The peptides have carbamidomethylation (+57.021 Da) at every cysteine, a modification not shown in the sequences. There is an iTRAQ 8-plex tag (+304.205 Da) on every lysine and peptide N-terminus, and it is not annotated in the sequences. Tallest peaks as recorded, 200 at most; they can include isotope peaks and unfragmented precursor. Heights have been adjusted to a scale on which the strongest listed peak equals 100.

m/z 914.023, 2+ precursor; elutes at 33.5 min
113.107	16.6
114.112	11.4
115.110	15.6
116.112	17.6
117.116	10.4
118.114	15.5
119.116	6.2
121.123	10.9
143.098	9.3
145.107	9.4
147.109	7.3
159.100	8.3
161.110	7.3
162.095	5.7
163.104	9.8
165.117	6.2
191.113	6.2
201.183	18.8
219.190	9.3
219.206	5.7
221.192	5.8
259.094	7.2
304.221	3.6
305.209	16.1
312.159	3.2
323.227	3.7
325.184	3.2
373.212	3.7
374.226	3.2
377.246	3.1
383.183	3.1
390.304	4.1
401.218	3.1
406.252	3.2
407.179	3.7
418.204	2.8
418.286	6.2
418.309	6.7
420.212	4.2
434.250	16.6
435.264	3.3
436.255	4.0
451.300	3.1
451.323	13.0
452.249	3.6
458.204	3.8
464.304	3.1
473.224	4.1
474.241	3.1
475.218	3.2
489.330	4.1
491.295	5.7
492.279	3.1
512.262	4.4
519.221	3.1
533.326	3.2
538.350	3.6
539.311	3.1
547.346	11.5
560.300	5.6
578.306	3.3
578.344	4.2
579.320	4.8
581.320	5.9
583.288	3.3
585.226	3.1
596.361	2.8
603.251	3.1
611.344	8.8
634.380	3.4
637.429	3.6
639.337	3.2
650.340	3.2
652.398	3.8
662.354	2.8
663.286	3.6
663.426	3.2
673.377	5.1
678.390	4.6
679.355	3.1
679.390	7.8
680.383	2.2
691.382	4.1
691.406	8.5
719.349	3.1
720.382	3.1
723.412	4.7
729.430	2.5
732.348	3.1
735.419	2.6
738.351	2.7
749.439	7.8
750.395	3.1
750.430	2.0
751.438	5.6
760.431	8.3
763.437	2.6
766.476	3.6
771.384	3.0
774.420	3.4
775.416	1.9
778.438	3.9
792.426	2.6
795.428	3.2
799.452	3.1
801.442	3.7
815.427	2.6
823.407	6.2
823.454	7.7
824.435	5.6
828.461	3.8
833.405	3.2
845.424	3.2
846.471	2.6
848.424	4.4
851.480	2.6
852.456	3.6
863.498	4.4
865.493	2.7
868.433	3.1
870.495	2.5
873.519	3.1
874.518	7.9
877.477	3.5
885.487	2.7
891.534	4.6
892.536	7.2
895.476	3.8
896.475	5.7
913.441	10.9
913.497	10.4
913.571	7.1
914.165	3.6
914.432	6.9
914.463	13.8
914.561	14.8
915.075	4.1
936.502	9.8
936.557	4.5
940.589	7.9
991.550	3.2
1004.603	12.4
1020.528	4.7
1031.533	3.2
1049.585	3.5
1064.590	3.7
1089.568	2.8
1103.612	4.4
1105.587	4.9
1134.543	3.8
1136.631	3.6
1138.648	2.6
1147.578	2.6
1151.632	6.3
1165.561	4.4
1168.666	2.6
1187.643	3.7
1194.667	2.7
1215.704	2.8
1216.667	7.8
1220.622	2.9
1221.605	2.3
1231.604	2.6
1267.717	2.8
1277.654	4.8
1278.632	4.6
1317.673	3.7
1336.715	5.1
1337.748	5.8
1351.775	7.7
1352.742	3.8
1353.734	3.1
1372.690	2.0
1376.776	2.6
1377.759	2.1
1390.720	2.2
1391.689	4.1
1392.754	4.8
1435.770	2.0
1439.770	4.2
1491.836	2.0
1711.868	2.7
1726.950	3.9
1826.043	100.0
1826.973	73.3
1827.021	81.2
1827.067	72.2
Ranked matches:
1. WSISILPDCK (fairly high)
PTMs: only the fixed ones
Chemical formula: C69[13C]14H135N19[15N]2O22S
Bonds covered: 7 of 9
Order not shown by the fragments: S2-I3, P7-D8
Assignments: 451.323 y1 | 611.344 y2 | 936.502 y5 | 1049.585 y6 | 1136.631 y7 | 1336.715 y9 | 491.295 b1 | 691.406 b3 | 778.438 b4 | 891.534 b5 | 1004.603 b6 | 1216.667 b8 | 560.300 y7-17(2+) | 760.431 b4-18 | 873.519 b5-18 | 1827.021 prec | 305.209 tag ion | 113.107 reporter ion | 114.112 reporter ion | 115.110 reporter ion | 116.112 reporter ion | 117.116 reporter ion | 118.114 reporter ion | 119.116 reporter ion

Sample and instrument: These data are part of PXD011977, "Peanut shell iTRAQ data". Organism of origin: Arachis hypogaea. Experimental condition: run type: fraction series; material: shell; extract: high-pH reversed-phase peptide fraction; itraq channels: mixed treatment conditions. Peptides were generated by digestion with trypsin. Source instrument: TripleTOF 5600.